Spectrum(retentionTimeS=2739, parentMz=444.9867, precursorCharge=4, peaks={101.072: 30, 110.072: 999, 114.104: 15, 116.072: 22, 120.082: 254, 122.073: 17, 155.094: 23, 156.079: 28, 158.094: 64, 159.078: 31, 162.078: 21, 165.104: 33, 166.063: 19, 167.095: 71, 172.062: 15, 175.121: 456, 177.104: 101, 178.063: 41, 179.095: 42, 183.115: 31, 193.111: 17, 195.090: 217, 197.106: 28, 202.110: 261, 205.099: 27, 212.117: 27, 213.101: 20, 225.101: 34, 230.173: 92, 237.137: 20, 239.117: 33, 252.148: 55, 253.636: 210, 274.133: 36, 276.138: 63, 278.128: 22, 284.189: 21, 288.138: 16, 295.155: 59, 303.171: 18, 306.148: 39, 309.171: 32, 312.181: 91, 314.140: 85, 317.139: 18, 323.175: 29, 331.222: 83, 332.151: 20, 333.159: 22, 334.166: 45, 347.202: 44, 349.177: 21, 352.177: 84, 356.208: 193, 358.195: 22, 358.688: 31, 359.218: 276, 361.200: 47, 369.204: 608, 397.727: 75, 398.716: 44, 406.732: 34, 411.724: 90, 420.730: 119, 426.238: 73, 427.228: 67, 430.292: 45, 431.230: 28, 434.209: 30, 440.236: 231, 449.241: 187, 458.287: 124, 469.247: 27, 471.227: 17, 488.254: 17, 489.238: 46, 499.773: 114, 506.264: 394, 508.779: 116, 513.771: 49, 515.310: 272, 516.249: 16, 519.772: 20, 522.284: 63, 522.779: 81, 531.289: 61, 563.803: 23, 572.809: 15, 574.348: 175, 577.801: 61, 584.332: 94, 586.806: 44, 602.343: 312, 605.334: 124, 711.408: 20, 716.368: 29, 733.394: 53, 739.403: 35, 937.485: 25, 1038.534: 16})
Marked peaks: 175.121 [y1], 312.181 [y2], 369.204 [y3], 506.264 [y4], 253.636 [y4++], 605.334 [y5], 303.171 [y5++], 733.394 [y6], 937.485 [y8], 469.247 [y8++], 1038.534 [y9], 519.772 [y9++], 359.218 [b1], 458.287 [b2], 515.310 [b3], 602.343 [b4], 739.403 [b5], 420.730 [b6++], 449.241 [b7++], 522.779 [b8++], 586.806 [b9++], 158.094 [y1-NH3], 295.155 [y2-NH3], 352.177 [y3-NH3], 488.254 [y4-H2O], 489.238 [y4-NH3], 716.368 [y6-NH3], 358.688 [y6-NH3++], 584.332 [b4-H2O], 361.200 [b5-H2O++], 411.724 [b6-H2O++], 440.236 [b7-H2O++], 513.771 [b8-H2O++], 577.801 [b9-H2O++], 331.222 [a1], 430.292 [a2], 574.348 [a4], 711.408 [a5], 159.078 [TG internal], 167.095 [HG-CO internal], 177.104 [GF-CO internal], 195.090 [HG internal], 197.106 [SH-CO internal], 205.099 [GF internal], 225.101 [SH internal], 237.137 [VH internal], 239.117 [HT internal], 276.138 [FQ internal], 288.138 [TGF-H2O internal], 306.148 [TGF internal], 332.151 [HGH internal], 333.159 [GFQ internal], 434.209 [TGFQ internal], 101.072 [immonium Q], 110.072 [immonium H], 120.082 [immonium F], 230.173 [intact tag]
Proposed peptides:
1. (+229.16)-EVGSHTGFQVHGHR - firm
Formula: C74[13C]4H118N25[15N]O22 | Mass error: +8.9 ppm | Bond coverage: 13 of 13 | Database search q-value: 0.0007 | Neutral mass: 1775.918 Da

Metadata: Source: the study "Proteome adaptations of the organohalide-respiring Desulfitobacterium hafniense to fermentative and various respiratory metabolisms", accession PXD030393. Source organism: Desulfitobacterium hafniense DCB-2. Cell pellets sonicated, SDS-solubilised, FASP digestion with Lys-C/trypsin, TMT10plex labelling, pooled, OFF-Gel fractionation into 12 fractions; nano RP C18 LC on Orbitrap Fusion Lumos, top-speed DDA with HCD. Sample conditions: strain: DCB-2; material: cells; extract: OFF-Gel peptide fraction; fraction: 10. Digestion: trypsin. MS instrument: Orbitrap Fusion Lumos | fragmentation: HCD.